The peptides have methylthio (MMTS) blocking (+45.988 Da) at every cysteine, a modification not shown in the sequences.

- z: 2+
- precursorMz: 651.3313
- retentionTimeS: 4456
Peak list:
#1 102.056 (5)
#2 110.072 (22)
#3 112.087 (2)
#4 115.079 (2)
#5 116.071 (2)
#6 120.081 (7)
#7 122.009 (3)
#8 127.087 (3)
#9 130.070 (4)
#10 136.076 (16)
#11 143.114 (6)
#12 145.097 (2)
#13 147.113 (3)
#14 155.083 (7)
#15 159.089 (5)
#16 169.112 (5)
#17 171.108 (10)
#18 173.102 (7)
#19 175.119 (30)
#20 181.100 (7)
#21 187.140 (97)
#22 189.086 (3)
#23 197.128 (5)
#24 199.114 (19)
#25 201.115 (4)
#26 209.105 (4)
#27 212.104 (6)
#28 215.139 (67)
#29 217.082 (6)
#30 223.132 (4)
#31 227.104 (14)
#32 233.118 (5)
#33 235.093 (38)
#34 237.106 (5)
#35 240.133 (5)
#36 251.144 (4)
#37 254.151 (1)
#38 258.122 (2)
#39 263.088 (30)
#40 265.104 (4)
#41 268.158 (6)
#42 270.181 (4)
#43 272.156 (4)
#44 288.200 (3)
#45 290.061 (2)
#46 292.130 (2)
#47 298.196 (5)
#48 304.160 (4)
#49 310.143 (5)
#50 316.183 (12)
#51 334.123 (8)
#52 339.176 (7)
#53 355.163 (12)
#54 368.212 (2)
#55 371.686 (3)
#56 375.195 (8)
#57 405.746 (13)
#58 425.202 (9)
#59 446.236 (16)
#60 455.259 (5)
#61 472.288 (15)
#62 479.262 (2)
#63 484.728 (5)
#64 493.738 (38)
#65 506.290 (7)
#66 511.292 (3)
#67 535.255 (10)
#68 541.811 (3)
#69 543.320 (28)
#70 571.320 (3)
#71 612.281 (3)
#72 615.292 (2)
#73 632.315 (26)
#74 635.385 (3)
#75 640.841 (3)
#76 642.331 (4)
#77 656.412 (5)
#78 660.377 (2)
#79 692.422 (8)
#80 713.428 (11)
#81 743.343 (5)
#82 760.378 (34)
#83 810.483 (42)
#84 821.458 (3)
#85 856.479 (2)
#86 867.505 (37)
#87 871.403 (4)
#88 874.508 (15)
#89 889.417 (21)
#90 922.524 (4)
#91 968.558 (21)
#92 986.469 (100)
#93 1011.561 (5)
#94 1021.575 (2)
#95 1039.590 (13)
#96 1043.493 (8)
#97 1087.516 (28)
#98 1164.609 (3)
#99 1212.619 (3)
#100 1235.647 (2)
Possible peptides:
#1 CLATGPGIAPTVR | 90%
Modified residues: only the fixed ones
Error: -11.6 ppm
Bonds covered: 9 of 12
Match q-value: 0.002
Protein: Filamin B (FLNB, A0A1D5NYG3)
Location: 1666-1678
Measured neutral mass: 1300.648 Da
Order taken from the database: C1-L2, P10-V12
Ions assigned:
- 175.12: y1
- 472.29: y4
- 543.32: y5
- 656.41: y6
- 713.43: y7
- 810.48: y8
- 405.75: y8 2+
- 867.51: y9
- 968.56: y10
- 1039.59: y11
- 263.09: b2
- 334.12: b3
- 455.26: y4-NH3
- 1021.58: y11-H2O
- 511.29: y11-H2O 2+
- 122.01: a1
- 235.09: a2
- 642.33: p-H2O 2+
- 212.10: int(GPG)
- 112.09: Imm-R-NH3

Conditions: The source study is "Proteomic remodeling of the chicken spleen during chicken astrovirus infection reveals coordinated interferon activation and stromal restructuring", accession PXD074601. Organism(s): Gallus gallus. The sample: strain: specific-pathogen-free White Leghorn; material: spleen; time: 4 days post-infection. Proteolysis: trypsin. What were the spectra measured on? Q Exactive.